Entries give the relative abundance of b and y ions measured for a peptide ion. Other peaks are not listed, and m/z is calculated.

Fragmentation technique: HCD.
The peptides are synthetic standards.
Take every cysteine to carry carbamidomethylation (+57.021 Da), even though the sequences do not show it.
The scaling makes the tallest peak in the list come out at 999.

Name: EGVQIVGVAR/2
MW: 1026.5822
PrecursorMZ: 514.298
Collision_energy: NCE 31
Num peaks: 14
175.119 360 y1
187.071 230 b2
246.156 120 y2
251.161 40 y5(2+)
286.140 140 b3
345.224 60 y3
402.246 749 y4
414.198 120 b4
501.314 999 y5
527.282 80 b5
614.398 709 y6
626.351 30 b6
742.457 519 y7
898.547 40 y9

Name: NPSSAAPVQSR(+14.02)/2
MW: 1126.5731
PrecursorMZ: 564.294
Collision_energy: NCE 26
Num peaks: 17
189.135 10 y1
212.103 270 b2
276.167 10 y2
299.135 70 b3
300.677 70 y5(2+)
336.195 40 y6(2+)
386.167 50 b4
404.225 20 y3
457.204 90 b5
458.746 20 y9(2+)
507.272 450 y10(2+)
528.241 220 b6
600.346 999 y5
671.383 470 y6
742.421 330 y7
829.453 400 y8
916.485 260 y9

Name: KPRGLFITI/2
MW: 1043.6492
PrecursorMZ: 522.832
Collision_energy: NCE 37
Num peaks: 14
132.102 370 y1
233.150 739 y2
276.684 30 b5(2+)
350.219 320 b6(2+)
382.256 60 b3
406.761 160 b7(2+)
439.278 30 b4
457.285 40 b8(2+)
552.362 130 b5
699.430 999 b6
812.514 470 b7
819.509 10 y7
913.562 80 b8
916.561 130 y8

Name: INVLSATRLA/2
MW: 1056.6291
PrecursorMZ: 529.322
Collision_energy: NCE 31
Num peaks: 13
203.139 10 y2
228.134 999 b2
327.203 400 b3
359.240 30 y3
428.256 20 b8(2+)
440.287 20 b4
460.288 70 y4
531.325 160 y5
618.357 939 y6
731.441 779 y7
830.509 470 y8
855.505 20 b8
944.552 150 y9

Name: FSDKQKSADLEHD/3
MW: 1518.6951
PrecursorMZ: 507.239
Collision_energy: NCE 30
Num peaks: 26
134.045 50 y1
235.108 180 b2
271.104 420 y2
350.135 30 b3
367.695 100 b6(2+)
400.146 100 y3
411.211 110 b7(2+)
446.730 70 b8(2+)
457.714 40 y8(2+)
478.230 40 b4
504.243 100 b9(2+)
513.230 260 y4
521.744 40 y9(2+)
560.785 20 b10(2+)
585.791 250 y10(2+)
606.288 130 b5
625.307 150 b11(2+)
628.257 260 y5
643.305 470 y11(2+)
686.821 999 y12(2+)
693.836 20 b12(2+)
699.294 230 y6
734.383 70 b6
786.326 340 y7
914.421 90 y8
1042.480 30 y9

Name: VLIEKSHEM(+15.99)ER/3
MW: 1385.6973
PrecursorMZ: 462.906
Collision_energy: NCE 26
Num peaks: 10
175.119 10 y1
213.160 140 b2
402.669 10 y6(2+)
466.716 80 y7(2+)
531.238 180 y8(2+)
580.240 20 y4
587.780 999 y9(2+)
644.322 290 y10(2+)
717.298 10 y5
804.331 40 y6

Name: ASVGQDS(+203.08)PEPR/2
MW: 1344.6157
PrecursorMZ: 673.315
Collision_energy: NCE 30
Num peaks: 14
159.076 160 b2
175.119 40 y1
258.145 50 b3
272.172 999 y2
315.166 120 b4
401.214 50 y3
443.225 90 b5
498.267 490 y4
558.252 70 b6
788.378 160 y5
903.405 160 y6
1031.464 90 y7
1088.485 450 y8
1187.554 40 y9

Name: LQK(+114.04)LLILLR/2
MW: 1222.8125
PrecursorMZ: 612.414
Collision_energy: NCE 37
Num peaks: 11
175.119 300 y1
242.150 140 b2
288.203 130 y2
401.287 340 y3
484.288 270 b3
491.842 50 y7(2+)
514.371 390 y4
627.455 629 y5
740.539 879 y6
982.677 999 y7
1110.736 70 y8

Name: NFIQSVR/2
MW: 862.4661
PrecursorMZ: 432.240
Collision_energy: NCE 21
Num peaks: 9
175.119 40 y1
262.119 390 b2
274.187 20 y2
301.685 60 y5(2+)
361.219 150 y3
375.203 220 b3
489.278 639 y4
602.362 999 y5
749.430 40 y6

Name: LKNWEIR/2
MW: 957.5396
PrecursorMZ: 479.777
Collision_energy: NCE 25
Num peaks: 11
175.119 40 y1
242.186 180 b2
288.203 120 y2
356.229 50 b3
417.246 50 y3
423.235 320 y6(2+)
603.325 160 y4
671.351 40 b5
717.368 999 y5
784.435 10 b6
845.463 40 y6

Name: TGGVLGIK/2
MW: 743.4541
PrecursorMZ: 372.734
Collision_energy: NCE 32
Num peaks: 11
147.113 799 y1
159.076 619 b2
216.098 330 b3
260.197 370 y2
265.189 10 y5(2+)
315.166 50 b4
317.218 859 y3
430.302 779 y4
529.371 130 y5
586.392 519 y6
643.414 999 y7

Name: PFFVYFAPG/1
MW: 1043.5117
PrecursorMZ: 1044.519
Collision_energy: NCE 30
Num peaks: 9
173.092 100 y2
244.129 30 y3
245.128 629 b2
392.197 999 b3
491.265 430 b4
654.329 250 b5
801.397 120 b6
872.434 30 b7
969.487 10 b8

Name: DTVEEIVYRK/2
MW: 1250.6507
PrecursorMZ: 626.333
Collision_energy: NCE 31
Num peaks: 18
147.113 30 y1
217.082 340 b2
303.214 70 y2
316.150 100 b3
404.240 50 y6(2+)
445.193 90 b4
466.277 220 y3
468.761 120 y7(2+)
518.295 230 y8(2+)
565.346 400 y4
568.819 80 y9(2+)
574.235 110 b5
678.430 420 y5
687.320 30 b6
807.472 619 y6
936.515 999 y7
1035.583 260 y8
1105.552 10 b9

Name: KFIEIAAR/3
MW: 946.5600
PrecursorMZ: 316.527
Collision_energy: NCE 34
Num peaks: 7
175.119 390 y1
246.156 160 y2
276.171 30 b2
317.193 999 y3
389.255 60 b3
430.277 50 y4
518.297 30 b4